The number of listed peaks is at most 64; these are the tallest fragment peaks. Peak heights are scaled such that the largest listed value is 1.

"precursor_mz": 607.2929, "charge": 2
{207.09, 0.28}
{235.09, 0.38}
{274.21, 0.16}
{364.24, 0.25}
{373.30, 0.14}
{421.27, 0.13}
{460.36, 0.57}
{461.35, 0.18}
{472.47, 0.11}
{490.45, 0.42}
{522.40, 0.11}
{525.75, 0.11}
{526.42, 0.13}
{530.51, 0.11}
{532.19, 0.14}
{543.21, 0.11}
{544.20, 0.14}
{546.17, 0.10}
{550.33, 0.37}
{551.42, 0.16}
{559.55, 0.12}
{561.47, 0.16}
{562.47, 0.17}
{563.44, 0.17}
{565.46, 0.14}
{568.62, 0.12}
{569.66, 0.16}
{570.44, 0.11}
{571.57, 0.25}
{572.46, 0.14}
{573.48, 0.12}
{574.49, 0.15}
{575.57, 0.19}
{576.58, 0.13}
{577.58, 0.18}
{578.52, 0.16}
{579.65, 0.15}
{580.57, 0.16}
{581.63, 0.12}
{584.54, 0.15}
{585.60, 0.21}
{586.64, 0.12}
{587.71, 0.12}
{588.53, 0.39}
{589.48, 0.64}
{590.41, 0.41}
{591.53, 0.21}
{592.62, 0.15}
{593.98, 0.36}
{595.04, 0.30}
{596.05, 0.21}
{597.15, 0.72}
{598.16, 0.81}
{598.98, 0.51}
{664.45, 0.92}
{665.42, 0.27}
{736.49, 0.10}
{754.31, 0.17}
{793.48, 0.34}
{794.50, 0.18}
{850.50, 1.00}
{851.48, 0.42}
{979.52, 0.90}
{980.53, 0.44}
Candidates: {"YAEGEGFSVVR": 0.99}
PTMs: none
Calculated monoisotopic mass: 1212.5775 Da
Observed mass: 1212.571 Da
Peak assignments: {"a2": 207.09, "b2": 235.09, "y2": 274.21, "b3": 364.24, "y3": 373.30, "b4": 421.27, "y4": 460.36, "y4 13C": 461.35, "y9(2+)": 490.45, "b5-H2O": 532.19, "b5": 550.33, "b5 13C": 551.42, "p-H2O(2+)": 598.16, "y6": 664.45, "y6 13C": 665.42, "b7": 754.31, "y7": 793.48, "y7 13C": 794.50, "y8": 850.50, "y8 13C": 851.48, "y9": 979.52, "y9 13C": 980.53}

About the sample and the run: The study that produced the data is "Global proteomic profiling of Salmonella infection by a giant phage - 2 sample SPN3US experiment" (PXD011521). Enzyme: trypsin. For these measurements the instrument was LTQ Orbitrap Velos. The fragment scans are low resolution (about ±0.5 m/z).